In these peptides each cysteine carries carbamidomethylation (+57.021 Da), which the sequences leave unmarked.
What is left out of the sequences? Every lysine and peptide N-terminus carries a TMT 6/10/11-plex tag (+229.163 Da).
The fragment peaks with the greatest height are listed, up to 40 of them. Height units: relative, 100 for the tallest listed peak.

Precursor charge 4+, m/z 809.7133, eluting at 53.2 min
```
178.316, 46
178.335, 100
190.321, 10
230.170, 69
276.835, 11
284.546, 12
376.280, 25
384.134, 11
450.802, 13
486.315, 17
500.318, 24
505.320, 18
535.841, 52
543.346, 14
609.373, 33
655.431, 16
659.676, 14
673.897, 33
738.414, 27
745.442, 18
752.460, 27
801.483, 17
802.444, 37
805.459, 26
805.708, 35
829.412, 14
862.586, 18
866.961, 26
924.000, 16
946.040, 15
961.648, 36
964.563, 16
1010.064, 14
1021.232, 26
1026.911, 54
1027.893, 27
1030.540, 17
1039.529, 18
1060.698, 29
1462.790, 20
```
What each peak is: 230.170 cleaved tag, 535.841 b7²⁺, 802.444 b11²⁺, 961.648 y4, 805.708 p-NH3⁴⁺ isotope, 609.373 b8²⁺, 673.897 b9²⁺, 1060.698 y5, 738.414 b10²⁺, 752.460 y9²⁺, 866.961 b12²⁺, 805.459 p-NH3⁴⁺, 376.280 y1, 500.318 b6²⁺, 862.586 y3, 505.320 y2, 1030.540 b15-NH3²⁺, 924.000 b13²⁺, 1010.064 y13²⁺
Best match: AAQKAAAFEEQENETVVVKEK, confident, 99%
Chemical formula: C132[13C]16H243N31[15N]4O44 | Precursor mass error: -0.9 ppm | Intensity explained: 54% | Cleavages seen: 13 of 20 | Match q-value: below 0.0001 | Protein's organism: Homo sapiens | Residues whose order the peaks leave open: A1-A6, E14-V16

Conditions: Taxon: Homo sapiens. Experimental condition: material: cultured cells. The proteins underwent trypsin digestion. The measurements used Orbitrap Fusion Lumos as the mass spectrometer and HCD for fragmentation.